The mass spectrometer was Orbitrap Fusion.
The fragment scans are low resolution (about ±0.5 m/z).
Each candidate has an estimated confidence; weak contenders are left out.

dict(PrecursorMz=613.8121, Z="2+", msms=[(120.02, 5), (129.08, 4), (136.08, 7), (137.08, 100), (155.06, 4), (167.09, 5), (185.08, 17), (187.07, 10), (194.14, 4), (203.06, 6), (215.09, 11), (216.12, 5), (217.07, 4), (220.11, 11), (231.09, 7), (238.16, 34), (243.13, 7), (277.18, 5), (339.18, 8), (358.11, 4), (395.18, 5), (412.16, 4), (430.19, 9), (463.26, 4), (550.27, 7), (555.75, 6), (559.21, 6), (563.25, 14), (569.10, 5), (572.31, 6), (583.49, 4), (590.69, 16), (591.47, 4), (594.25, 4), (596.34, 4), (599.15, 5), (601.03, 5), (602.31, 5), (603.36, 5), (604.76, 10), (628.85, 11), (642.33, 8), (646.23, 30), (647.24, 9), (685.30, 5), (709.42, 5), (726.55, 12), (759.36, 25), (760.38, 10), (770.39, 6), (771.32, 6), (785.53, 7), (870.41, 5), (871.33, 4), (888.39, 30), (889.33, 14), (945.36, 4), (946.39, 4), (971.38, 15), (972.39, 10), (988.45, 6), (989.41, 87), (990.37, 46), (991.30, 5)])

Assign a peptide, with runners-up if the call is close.
* TK(+8)TEISEMNR(+10)	0.99

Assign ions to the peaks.
185.08,y1
430.19,y3
559.21,y4
646.23,y5
759.36,y6
888.39,y7
989.41,y8
238.16,b2
339.18,b3
167.09,y1-H2O
412.16,y3-H2O
870.41,y7-H2O
971.38,y8-H2O
220.11,b2-H2O
563.25,b5-H2O or y9++
604.76,precursor-H2O++
647.24,y5 isotope
760.38,y6 isotope
889.33,y7 isotope
990.37,y8 isotope

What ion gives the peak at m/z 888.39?
The signal at m/z 888.39 corresponds to y7, namely the last 7 residues (EISEMNR), charge 1+.